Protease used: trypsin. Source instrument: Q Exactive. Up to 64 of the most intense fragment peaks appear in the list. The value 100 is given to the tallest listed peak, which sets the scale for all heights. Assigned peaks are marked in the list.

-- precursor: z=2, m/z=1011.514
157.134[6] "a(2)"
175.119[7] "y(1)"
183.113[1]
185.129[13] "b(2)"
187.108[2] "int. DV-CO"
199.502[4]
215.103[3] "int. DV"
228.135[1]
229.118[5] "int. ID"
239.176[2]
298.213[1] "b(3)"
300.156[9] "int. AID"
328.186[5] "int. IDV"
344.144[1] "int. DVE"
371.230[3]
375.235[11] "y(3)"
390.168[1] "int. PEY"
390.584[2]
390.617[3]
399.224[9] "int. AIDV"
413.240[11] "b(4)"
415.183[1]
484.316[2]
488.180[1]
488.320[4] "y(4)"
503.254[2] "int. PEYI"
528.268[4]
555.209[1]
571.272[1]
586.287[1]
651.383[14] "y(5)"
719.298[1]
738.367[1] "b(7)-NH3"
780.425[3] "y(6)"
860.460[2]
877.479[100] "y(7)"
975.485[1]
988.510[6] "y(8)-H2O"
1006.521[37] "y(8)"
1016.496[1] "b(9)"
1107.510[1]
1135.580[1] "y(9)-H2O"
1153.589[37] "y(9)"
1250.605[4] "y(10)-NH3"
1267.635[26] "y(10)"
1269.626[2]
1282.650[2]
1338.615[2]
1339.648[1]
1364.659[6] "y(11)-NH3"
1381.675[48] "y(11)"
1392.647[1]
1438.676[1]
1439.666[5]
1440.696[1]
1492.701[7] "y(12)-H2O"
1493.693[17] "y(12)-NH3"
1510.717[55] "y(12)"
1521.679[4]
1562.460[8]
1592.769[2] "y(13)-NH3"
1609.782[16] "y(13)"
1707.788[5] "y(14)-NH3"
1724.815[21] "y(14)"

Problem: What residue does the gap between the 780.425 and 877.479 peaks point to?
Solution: The separation is 97.054, consistent with proline (P) at residue mass 97.053.

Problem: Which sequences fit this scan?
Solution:
1) IAIDVENNFEPEYITVR, probability 99%

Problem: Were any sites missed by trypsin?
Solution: Zero missed sites.

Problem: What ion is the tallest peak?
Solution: The m/z 877.479 peak is y(7), meaning the last 7 residues (PEYITVR), charge 1+.